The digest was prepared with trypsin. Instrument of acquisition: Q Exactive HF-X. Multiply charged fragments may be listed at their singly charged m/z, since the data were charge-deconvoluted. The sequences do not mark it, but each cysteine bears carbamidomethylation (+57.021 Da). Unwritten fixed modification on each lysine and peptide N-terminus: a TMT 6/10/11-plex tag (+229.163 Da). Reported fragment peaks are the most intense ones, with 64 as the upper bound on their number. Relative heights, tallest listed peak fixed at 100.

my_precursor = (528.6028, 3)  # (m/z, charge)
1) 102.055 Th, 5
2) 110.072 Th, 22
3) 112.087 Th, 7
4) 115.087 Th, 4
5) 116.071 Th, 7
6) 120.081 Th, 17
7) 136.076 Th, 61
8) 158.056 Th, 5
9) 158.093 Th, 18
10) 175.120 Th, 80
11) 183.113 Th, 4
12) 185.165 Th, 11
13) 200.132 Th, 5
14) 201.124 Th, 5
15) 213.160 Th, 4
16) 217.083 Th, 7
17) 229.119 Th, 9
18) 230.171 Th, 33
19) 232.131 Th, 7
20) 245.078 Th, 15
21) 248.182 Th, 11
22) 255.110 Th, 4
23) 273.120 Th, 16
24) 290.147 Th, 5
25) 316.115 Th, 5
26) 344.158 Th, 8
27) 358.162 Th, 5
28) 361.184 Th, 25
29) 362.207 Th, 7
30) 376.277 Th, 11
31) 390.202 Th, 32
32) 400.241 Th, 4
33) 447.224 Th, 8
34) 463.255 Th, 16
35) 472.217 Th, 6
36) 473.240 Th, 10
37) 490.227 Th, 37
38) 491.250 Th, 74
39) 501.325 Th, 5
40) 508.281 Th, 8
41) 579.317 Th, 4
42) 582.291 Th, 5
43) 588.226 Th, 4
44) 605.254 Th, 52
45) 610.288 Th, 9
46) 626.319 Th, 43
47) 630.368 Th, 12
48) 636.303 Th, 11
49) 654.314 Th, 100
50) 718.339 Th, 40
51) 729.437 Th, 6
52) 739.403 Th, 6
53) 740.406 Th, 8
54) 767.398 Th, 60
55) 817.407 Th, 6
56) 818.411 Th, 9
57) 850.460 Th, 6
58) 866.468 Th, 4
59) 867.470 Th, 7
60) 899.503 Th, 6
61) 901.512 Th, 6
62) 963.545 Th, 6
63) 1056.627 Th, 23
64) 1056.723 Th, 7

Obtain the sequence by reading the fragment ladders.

The precursor, m/z 528.6028 with charge state 3+, has neutral mass 1582.787 Da.

Start at 19.018 (water plus a proton) and follow the y series from the C-terminus:
y1 175.120: +156.102 = R
y2 290.147: +115.027 = D
y3 361.184: +71.037 = A
y4 490.227: +129.043 = E
y5 605.254: +115.027 = D
y6 718.339: +113.085 = L/I
y7 817.407: +99.068 = V
Interval from the last y ion to the full peptide (MH+): 766.39 = a gap (residues unknown)

b series, N-terminal residue first, counted from a proton (1.007):
b1 390.202: +389.195 = C(+57.02) with the terminal +229.16
b2 491.250: +101.048 = T
b3 654.314: +163.064 = Y
b4 767.398: +113.084 = L/I
b5 866.468: +99.070 = V

matched_peptide = CTYLVLDEADR; calculated_mass = 1582.786 Da. These steps cannot tell L from I.

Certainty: 99%
Ion assignments:
102.055 E immonium
112.087 R-NH3 immonium
136.076 Y immonium
158.093 y1-NH3
175.120 y1
185.165 internal-LV-CO
201.124 internal-LD-CO
213.160 internal-LV
217.083 internal-DE-CO
229.119 internal-LD
230.171 intact tag
245.078 internal-DE
273.120 y2-NH3
290.147 y2
316.115 internal-DEA
344.158 y3-NH3
358.162 internal-LDE
361.184 y3
362.207 a1
390.202 b1
463.255 a2
472.217 y4-H2O
473.240 b2-H2O
490.227 y4
491.250 b2
588.226 y5-NH3
605.254 y5
626.319 a3
636.303 b3-H2O
654.314 b3
718.339 y6
739.403 a4
767.398 b4
817.407 y7
866.468 b5